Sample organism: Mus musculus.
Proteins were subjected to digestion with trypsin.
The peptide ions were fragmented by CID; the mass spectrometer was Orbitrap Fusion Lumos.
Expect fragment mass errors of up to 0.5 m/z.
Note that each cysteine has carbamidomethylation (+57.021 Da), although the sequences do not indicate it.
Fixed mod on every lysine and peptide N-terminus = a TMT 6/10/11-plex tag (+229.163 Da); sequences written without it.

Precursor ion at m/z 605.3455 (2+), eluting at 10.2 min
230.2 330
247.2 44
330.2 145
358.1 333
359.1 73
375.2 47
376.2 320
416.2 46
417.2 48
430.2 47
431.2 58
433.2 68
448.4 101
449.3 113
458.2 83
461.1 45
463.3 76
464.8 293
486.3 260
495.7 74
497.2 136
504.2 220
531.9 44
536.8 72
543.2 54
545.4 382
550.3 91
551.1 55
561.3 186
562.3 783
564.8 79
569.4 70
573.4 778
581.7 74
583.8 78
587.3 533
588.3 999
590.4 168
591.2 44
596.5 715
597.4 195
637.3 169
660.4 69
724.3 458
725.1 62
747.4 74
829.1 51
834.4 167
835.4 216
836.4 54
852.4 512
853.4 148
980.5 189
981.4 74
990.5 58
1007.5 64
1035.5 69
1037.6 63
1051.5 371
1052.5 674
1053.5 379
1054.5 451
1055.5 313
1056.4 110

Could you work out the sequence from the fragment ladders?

The precursor appears at m/z 605.3455 with charge 2+; its neutral mass is 1208.676 Da.

In the y series, reading runs from the C-terminus and begins at water plus a proton (19.018):
y1 376.2: +357.2 = K(+229.16)
y2 463.3: +87.1 = S
y3 550.3: +87.0 = S
y4 637.3: +87.0 = S
y5 724.3: +87.0 = S
y6 852.4: +128.1 = Q
Taking the last y ion from MH+ leaves 357.3 = Q with the terminal +229.16

b series, read from the N-terminus, starting from a proton (1.007):
b1 358.1: +357.1 = Q with the terminal +229.16
b2 486.3: +128.2 = Q
b3 573.4: +87.1 = S
b4 660.4: +87.0 = S
b5 747.4: +87.0 = S
b6 834.4: +87.0 = S
From the final b ion to the full peptide (MH+, water subtracted): 357.3 = K(+229.16)

With a calculated mass of 1208.677 Da, QQSSSSK is the matched peptide.

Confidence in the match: 99%
Ions assigned:
ion	m/z
a1	330.2
b1	358.1
b1 iso1	359.1
y1	376.2
a2	458.2
y2	463.3
b2	486.3
a3	545.4
y3	550.3
b3	573.4
p-H2O^2	596.5
y4	637.3
b4	660.4
y5	724.3
y5 iso1	725.1
b5	747.4
b6	834.4
y6-NH3	835.4
y6-NH3 iso1	836.4
y6	852.4
y6 iso1	853.4